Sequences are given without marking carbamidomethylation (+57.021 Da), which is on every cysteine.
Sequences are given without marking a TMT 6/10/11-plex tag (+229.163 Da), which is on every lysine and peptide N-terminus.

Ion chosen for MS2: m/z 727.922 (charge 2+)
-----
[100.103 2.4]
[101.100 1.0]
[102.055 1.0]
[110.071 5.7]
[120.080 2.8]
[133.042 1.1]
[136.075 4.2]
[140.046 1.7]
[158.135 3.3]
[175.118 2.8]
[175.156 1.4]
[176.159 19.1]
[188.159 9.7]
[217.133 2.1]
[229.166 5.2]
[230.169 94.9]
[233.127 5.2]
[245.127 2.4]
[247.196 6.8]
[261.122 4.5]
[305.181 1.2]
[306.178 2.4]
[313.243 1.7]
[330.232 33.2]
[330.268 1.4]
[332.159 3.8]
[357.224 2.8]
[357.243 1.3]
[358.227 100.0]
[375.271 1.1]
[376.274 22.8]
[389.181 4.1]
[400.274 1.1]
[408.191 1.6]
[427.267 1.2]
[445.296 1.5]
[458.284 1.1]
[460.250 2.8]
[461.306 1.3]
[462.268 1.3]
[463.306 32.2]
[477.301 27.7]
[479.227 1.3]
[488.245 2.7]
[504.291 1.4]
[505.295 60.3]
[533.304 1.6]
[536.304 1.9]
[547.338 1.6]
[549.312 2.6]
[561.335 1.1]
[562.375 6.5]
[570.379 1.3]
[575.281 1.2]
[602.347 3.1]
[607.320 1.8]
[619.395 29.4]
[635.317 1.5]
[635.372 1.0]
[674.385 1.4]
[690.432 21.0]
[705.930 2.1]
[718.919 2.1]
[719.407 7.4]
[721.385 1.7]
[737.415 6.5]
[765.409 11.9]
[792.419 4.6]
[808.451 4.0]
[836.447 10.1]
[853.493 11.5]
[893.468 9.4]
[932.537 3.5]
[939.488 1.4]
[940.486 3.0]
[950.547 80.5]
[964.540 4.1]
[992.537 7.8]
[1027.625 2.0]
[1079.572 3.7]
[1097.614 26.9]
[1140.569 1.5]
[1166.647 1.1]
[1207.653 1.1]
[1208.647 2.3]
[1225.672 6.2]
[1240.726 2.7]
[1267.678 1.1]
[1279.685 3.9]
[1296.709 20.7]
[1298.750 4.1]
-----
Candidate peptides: {"QFPSFGVSK": "very high, 99%"}
Theoretical neutral mass: 1453.8335 Da | Matched intensity: 74% | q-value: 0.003 | Source protein: P2X purinoceptor 7 (NEMVEDRAFT_v1g104653, A7S4Q4) | Protein positions: 202-210 | Cleavage: one end was not made by the enzyme | Residues the ladder does not order: S4-F5
Peaks accounted for: 376.274 y1, 463.306 y2, 562.375 y3, 619.395 y4, 853.493 y6, 950.547 y7, 1097.614 y8, 549.312 y8^2+, 358.227 b1, 505.295 b2, 602.347 b3, 836.447 b5, 893.468 b6, 992.537 b7, 1079.572 b8, 445.296 y2-H2O, 932.537 y7-H2O, 330.232 a1, 477.301 a2, 808.451 a5, 964.540 a7, 718.919 parent-H2O^2+, 719.407 parent-NH3^2+, 217.133 int FP-CO, 245.127 int FP, 332.159 int FPS, 389.181 int PSFG, 479.227 int FPSF, 488.245 int PSFGV, 575.281 int PSFGVS, 120.080 immonium F, 230.169 tag ion

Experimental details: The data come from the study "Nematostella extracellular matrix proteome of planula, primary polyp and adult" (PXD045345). Species sampled: Nematostella vectensis. Experimental condition: material: decellularized mesoglea (extracellular matrix). The digesting enzyme was trypsin. Instrument for these spectra: Q Exactive.